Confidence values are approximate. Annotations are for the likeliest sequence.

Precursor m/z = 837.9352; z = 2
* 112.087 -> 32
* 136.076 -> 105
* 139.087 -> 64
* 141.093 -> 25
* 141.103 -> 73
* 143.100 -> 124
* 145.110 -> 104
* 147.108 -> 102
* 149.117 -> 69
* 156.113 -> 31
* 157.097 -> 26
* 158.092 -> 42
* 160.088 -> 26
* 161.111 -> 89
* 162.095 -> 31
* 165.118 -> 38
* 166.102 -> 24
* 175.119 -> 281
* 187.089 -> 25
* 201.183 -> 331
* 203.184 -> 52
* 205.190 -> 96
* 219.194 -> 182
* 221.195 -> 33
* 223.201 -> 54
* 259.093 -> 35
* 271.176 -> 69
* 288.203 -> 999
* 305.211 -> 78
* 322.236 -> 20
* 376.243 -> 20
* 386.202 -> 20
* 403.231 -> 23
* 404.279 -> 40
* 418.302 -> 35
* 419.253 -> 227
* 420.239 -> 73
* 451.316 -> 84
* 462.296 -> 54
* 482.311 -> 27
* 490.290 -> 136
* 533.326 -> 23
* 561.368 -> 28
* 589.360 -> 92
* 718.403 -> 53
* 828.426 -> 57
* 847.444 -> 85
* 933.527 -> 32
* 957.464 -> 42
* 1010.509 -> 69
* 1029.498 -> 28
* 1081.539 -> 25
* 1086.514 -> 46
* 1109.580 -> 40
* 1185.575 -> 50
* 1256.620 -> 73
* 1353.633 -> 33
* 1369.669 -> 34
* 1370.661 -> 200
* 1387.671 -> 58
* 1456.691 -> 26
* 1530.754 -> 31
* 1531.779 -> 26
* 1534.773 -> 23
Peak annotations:
112.087,R-NH3 immonium
136.076,Y immonium
158.092,y_1-NH3
175.119,y_1
259.093,internal EE
271.176,y_2-NH3
288.203,y_2
305.211,intact tag
386.202,y_3-NH3
403.231,y_3
419.253,b_1
462.296,a_2
490.290,b_2
561.368,a_3
589.360,b_3
718.403,b_4
828.426,y_6
847.444,b_5
957.464,y_7
1010.509,b_6
1086.514,y_8
1109.580,b_7
1185.575,y_9
1256.620,y_10
1369.669,b_9-H2O
1370.661,b_9-NH3
1387.671,b_9
Best hit: (itraq8)-NAVEEYVYDLR (99%)
Molecular formula: C68[13C]7H115N18[15N]O24
Theoretical neutral mass: 1673.8568 Da
Cleavages seen: 10 of 10
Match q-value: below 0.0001
Precursor neutral mass: 1673.856 Da

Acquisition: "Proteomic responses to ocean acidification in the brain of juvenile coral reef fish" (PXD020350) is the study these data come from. Organism(s): Acanthochromis polyacanthus. The sample: material: whole brain; time: juvenile, 5 weeks old; extract: protein, tryptic peptides, SCX fractionated; mixed channels: control and elevated CO2 (short-term, long-term, inter-generational) for sensitive and tolerant parental phenotypes. The protein sample was treated with trypsin for digestion. Instrument used: Q Exactive HF.